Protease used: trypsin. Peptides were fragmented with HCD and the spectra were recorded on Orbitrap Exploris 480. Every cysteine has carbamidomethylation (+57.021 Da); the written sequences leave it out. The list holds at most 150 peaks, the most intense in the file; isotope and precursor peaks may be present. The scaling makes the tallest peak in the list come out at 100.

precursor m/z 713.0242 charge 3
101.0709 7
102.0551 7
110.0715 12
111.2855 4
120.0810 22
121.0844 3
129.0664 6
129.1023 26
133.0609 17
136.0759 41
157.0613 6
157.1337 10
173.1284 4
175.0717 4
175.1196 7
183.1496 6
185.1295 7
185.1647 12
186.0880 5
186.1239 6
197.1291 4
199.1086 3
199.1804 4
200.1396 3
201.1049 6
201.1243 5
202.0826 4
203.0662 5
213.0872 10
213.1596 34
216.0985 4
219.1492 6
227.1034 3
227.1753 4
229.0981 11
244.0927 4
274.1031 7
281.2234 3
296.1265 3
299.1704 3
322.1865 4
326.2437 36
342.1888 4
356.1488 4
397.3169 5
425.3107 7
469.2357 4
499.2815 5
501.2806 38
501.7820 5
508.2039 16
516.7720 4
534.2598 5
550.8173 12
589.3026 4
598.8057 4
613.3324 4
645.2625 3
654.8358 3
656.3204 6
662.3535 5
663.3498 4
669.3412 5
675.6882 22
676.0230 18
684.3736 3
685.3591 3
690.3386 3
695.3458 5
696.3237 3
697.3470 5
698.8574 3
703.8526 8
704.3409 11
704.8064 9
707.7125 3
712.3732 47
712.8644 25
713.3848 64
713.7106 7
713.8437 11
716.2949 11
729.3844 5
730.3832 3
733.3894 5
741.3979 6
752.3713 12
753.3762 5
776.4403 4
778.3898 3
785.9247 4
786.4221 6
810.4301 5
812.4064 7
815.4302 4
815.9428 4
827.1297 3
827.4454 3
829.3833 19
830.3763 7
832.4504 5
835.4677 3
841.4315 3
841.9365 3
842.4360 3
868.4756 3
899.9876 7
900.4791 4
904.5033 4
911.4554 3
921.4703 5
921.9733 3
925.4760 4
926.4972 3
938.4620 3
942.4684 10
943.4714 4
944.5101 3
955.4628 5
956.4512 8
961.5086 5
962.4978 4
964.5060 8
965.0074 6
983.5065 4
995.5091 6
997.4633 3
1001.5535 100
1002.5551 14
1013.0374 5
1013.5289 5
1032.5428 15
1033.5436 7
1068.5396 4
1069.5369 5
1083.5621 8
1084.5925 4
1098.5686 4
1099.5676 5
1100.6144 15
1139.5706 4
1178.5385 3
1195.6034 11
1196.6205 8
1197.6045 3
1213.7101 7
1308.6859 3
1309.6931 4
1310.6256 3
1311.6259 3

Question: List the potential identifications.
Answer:
  SDALFKAVEAYLLAHPDYN: secure

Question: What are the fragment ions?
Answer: imm(Y) (136.0759), imm(F) (120.0810), y7 (829.3833), y1 (133.0609), y4 (508.2039), b10 (1032.5428), imm(H) (110.0715), b11 (1195.6034), y6 (716.2949), y8 (942.4684), b10 13C (1033.5436), b3 (274.1031), imm(E) (102.0551), b9 (961.5086), b5 (534.2598), b6 (662.3535), b7 (733.3894), b2 (203.0662), b8 (832.4504), b17(2+) (921.4703), internal-LAH (322.1865), b10(2+) (516.7720), y8 13C (943.4714), b15(2+) (815.4302), b11-H2O(2+) (589.3026), b12 13C (1309.6931), a2 (175.0717), b12(2+) (654.8358), b12 (1308.6859), imm(F) 13C (121.0844), y5 (645.2625), y2 (296.1265), b17(2+) 13C (921.9733)

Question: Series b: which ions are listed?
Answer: b2, b3, b5, b6, b7, b8, b9, b10, b11, b12, b15 and b17.

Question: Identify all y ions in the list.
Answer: y1, y2, y4, y5, y6, y7 and y8.